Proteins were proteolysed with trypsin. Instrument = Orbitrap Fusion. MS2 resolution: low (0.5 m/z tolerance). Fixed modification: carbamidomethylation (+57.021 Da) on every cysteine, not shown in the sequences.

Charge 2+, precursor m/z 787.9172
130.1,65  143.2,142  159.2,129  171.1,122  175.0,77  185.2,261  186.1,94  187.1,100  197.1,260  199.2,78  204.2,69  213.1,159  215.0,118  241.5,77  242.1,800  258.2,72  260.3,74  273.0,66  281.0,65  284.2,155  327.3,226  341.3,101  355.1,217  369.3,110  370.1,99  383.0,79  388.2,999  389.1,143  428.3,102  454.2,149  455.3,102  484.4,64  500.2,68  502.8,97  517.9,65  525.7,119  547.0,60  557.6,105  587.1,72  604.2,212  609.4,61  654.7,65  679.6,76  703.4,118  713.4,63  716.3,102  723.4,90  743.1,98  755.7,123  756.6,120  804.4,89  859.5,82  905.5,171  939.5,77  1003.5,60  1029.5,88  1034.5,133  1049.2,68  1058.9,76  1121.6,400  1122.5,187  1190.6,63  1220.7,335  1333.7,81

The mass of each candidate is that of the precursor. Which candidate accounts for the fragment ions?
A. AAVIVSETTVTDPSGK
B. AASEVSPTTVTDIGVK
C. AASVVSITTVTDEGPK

Answer: A

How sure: 99%
Peak annotations: 204.2 y2 | 388.2 y4 | 604.2 y6 | 703.4 y7 | 804.4 y8 | 905.5 y9 | 1034.5 y10 | 517.9 y10(2+) | 1121.6 y11 | 1220.7 y12 | 1333.7 y13 | 143.2 b2 | 242.1 b3 | 355.1 b4 | 454.2 b5 | 130.1 y1-NH3 | 187.1 y2-NH3 | 327.3 a4 | 389.1 y4+i | 1122.5 y11+i